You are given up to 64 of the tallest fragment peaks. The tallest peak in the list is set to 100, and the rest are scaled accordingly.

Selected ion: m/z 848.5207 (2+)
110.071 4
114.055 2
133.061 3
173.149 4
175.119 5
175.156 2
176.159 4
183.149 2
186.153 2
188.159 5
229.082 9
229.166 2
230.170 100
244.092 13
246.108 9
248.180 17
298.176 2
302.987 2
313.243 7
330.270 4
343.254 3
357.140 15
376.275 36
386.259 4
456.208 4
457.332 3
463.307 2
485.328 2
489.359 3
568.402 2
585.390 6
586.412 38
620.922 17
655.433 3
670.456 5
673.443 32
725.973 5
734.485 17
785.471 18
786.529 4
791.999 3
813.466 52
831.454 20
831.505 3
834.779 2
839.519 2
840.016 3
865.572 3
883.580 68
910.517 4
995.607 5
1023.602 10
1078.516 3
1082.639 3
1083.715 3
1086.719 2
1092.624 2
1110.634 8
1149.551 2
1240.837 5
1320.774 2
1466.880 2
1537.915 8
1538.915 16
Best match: (ac)-ADQVK(tmt)PISPLK(tmt)
Certainty: almost certain
Modifications: acetylation on the N-terminus, a TMT 6/10/11-plex tag on K5 and a TMT 6/10/11-plex tag on K11
Elemental formula: C72[13C]8H136N16[15N]2O21
Theoretical neutral mass: 1695.0337 Da
Mass error: -4.0 ppm
Intensity explained: 78%
Bonds covered: 10 of 10
Source protein: Solute carrier family 25 member 20 (SLC25A20, F7DCX4)
Position in protein: 2-12
Species: Equus caballus
Stretches of unproven order: none
Peaks accounted for: 230.170 -> tag ion | 883.580 -> y_6 | 813.466 -> b_5 | 586.412 -> y_3 | 376.275 -> y_1 | 673.443 -> y_4 | 785.471 -> a_5 | 620.922 -> y_7++ | 734.485 -> y_9++ | 357.140 -> b_3 | 244.092 -> internal-DQ | 1023.602 -> b_7 | 229.082 -> b_2 | 1110.634 -> b_8 | 585.390 -> internal-QVK(tmt) | 1240.837 -> y_7 | 725.973 -> y_9-NH3++ | 670.456 -> y_8++ | 995.607 -> a_7 | 786.529 -> y_5 | 456.208 -> b_4 | 910.517 -> b_6 | 840.016 -> parent-NH3++ | 791.999 -> y_10++ | 655.433 -> y_4-H2O | 489.359 -> y_2 | 865.572 -> y_6-H2O | 457.332 -> internal-VK(tmt) | 1082.639 -> a_8 | 114.055 -> b_1 | 839.519 -> parent-H2O++ | 568.402 -> y_3-H2O | 1320.774 -> b_10 | 298.176 -> internal-PIS | 1092.624 -> b_8-H2O

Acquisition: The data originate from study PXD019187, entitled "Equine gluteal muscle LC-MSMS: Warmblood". Taxonomy: Equus caballus. Experimental condition: strain: Warmblood; material: gluteus medius muscle; mixed groups: myofibrillar myopathy and control horses in one TMT10 set; extract: RIPA buffer protein extract, tryptic peptides. Proteolysis was carried out with trypsin. Acquisition was done on Q Exactive HF.